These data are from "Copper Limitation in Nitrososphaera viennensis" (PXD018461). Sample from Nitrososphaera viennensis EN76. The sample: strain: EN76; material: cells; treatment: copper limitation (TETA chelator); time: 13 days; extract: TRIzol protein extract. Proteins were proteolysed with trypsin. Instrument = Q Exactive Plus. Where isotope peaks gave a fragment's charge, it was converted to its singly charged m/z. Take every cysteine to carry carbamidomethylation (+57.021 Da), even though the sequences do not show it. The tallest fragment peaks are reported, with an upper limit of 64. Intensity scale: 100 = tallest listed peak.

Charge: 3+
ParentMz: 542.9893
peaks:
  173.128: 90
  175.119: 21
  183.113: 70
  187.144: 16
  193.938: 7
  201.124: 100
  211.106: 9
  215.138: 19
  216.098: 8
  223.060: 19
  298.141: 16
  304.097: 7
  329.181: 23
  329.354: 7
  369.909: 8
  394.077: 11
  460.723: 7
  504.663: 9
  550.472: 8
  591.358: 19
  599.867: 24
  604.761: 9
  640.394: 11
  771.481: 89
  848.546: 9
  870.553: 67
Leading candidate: EVSLNTLVNQILKR (prob. 90%)
Intensity explained: 60%; Cleavages seen: 4 of 13; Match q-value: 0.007; Protein: Uncharacterized protein (NVIE_017750, A0A060HHG0); Protein's organism: Nitrososphaera viennensis; Residues the ladder does not order: E1-L4, N5-L7, N9-K13
Peak labels: 175.119 (y1+) | 771.481 (y6+) | 870.553 (y7+) | 599.867 (y10++) | 591.358 (y10-NH3++) | 211.106 (b2-H2O+) | 298.141 (b3-H2O+) | 201.124 (a2+) | 187.144 (internal-TL-CO) | 215.138 (internal-TL) | 216.098 (internal-NT) | 329.181 (internal-LNT)